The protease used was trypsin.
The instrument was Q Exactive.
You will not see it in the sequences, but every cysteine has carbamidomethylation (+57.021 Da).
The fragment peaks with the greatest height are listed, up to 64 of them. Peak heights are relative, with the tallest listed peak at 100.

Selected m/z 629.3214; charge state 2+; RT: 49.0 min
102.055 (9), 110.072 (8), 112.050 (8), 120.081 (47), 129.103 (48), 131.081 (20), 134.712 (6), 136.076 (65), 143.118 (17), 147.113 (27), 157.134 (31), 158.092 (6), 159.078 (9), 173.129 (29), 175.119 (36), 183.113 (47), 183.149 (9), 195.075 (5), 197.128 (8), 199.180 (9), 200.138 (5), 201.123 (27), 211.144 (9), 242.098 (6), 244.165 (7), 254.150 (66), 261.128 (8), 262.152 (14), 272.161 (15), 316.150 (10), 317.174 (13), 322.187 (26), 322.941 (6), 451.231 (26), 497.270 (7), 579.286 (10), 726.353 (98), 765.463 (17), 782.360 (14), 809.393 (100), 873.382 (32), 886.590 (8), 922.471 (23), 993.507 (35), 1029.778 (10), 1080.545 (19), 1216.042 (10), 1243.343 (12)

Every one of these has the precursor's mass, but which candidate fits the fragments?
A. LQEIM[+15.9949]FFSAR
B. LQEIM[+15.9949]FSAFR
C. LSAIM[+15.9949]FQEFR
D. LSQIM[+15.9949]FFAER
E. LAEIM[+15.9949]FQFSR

C (LSAIM[+15.9949]FQEFR).

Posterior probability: 99%
What each peak is: 809.39 y6-CH4SO, 726.35 y5, 254.15 b3-H2O, 183.11 b2-H2O, 120.08 F immonium, 175.12 y1, 993.51 y8-CH4SO, 873.38 y6, 173.13 a2, 201.12 b2, 451.23 y3, 322.19 y2, 922.47 y7-CH4SO, 131.08 internal-SA-CO, 1080.55 y9-CH4SO, 272.16 b3, 579.29 y4, 102.06 E immonium, 159.08 internal-SA, 261.13 internal-IM[+15.9949], 244.17 a3, 158.09 y1-NH3